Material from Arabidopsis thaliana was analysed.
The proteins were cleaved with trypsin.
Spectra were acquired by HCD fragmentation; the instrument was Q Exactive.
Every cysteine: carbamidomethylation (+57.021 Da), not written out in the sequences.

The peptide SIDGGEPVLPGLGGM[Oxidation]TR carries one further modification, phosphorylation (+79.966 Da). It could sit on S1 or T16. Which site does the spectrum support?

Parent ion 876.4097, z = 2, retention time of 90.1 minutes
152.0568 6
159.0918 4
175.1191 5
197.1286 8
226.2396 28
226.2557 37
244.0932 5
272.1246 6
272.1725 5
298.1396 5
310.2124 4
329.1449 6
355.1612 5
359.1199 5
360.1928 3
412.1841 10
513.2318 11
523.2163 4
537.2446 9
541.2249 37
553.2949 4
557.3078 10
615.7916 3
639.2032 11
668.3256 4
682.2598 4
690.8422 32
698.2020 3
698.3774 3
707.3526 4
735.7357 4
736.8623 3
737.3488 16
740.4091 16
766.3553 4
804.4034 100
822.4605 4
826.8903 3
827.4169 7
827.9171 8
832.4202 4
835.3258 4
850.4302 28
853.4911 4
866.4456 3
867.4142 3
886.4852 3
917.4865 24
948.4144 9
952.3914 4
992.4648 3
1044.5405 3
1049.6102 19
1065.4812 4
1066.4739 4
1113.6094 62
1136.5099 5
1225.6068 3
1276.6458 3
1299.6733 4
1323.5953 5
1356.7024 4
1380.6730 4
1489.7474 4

For y8 at 804.4034, y9 at 917.4865 and y11 at 1113.6094, S1 gives a match and placement on T16 gives none. The modification sits at S1, so the peptide is S[Phospho]IDGGEPVLPGLGGM[Oxidation]TR.

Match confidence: very high
Labelled peaks:
- y8, 804.4034
- y11, 1113.6094
- b6-H3PO4, 541.2249
- b9-H3PO4, 850.4302
- y9, 917.4865
- y11-CH4SO, 1049.6102
- b8-H3PO4, 737.3488
- y8-CH4SO, 740.4091
- b6, 639.2032
- b5-H3PO4, 412.1841
- y11 2+, 557.3078
- y5, 537.2446
- b9, 948.4144
- internal PV, 197.1286
- precursor-H3PO4 2+ isotope, 827.9171
- precursor-H3PO4 2+, 827.4169
- b4-H3PO4, 355.1612
- b3-H3PO4, 298.1396
- internal DGGE, 359.1199
- y1, 175.1191
- internal GGE, 244.0932
- internal PVL, 310.2124
- y9-CH4SO, 853.4911
- b8, 835.3258
- y14, 1356.7024
- y13, 1299.6733
- y7, 707.3526